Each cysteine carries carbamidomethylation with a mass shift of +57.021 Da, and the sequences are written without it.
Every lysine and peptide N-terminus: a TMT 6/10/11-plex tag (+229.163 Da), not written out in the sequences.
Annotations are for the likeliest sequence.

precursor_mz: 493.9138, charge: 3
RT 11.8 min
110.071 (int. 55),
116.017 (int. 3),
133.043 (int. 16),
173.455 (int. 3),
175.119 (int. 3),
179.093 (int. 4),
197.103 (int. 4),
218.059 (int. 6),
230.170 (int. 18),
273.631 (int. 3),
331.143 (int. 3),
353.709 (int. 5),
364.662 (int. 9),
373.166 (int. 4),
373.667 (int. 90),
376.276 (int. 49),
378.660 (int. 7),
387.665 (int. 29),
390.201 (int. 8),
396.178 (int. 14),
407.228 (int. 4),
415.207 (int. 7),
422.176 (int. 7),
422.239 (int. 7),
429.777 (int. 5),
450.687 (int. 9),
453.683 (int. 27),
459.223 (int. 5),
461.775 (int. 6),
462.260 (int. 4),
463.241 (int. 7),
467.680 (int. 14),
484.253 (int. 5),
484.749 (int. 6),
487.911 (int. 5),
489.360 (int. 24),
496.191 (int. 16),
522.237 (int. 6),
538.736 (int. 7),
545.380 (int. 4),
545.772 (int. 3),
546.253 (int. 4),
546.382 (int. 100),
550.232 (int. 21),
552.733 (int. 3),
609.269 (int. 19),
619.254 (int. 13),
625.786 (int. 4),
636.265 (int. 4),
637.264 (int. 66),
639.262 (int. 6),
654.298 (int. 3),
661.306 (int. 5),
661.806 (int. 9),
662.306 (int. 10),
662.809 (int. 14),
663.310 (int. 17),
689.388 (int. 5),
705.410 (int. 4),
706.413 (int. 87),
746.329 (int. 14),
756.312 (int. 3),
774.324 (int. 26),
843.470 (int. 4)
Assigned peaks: y1 376.28, y2 489.36, y3 546.38, y4 706.41, y4++ 353.71, y5 843.47, y5++ 422.24, y7++ 545.77, b1 390.20, b2 550.23, b3 637.26, b4 774.32, b4++ 387.67, b5++ 467.68, b6++ 496.19, b7++ 552.73, y4-NH3 689.39, b3-H2O 619.25, b4-H2O 756.31, b4-H2O++ 378.66, a2 522.24, a3 609.27, a4 746.33, precursor-H2O+++ 487.91, internal CG 218.06, internal CGL 331.14, Imm-H 110.07, Imm-C(cam) 133.04, cleaved tag 230.17
Peptide: CCSHCGLK
Confidence: 0.99
Alternative assignments: none found
Elemental formula: C54[13C]8H104N16[15N]2O17S3
Calculated mass: 1478.7198 Da
Error: -0.2 ppm
Share of listed intensity explained: 66%
Backbone bonds with an ion: 7 of 7
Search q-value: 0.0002
Protein's organism: Homo sapiens
Neutral mass: 1478.720 Da

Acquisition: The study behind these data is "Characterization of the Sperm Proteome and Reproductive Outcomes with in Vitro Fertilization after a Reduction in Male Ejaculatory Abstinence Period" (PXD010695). Taxon: Homo sapiens. The enzyme used for digestion was trypsin. Fragmentation: HCD; instrument: Orbitrap Fusion.